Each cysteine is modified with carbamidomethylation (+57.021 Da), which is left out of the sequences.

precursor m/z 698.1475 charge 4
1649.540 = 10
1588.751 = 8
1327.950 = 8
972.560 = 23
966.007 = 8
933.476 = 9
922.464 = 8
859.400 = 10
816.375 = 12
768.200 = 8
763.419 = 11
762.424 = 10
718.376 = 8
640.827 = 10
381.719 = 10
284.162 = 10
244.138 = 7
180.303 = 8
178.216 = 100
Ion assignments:
  762.424 y5+
  381.719 y5++
  972.560 y7+ +PI
  640.827 b11++
Peptide matches:
  SLHHFLIGNNFLPLTIPIPK(gg)TFR (low)
Measured neutral mass: 2788.561 Da

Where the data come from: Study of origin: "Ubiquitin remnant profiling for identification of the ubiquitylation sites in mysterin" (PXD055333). Sample source (organism): Homo sapiens. The study maps ubiquitylation sites in the ubiquitin ligase mysterin by ubiquitin remnant (K-ε-GG) profiling. HEK293T cells transiently expressed FLAG-tagged wild-type mysterin or its RING finger, RZ finger, ATPase, or combined mutants, or an empty mock control, each in duplicate. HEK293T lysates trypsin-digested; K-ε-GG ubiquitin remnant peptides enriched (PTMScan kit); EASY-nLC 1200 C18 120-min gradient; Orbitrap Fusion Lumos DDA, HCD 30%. Protein cleavage by trypsin. Fragmentation: HCD; instrument: Orbitrap Fusion Lumos.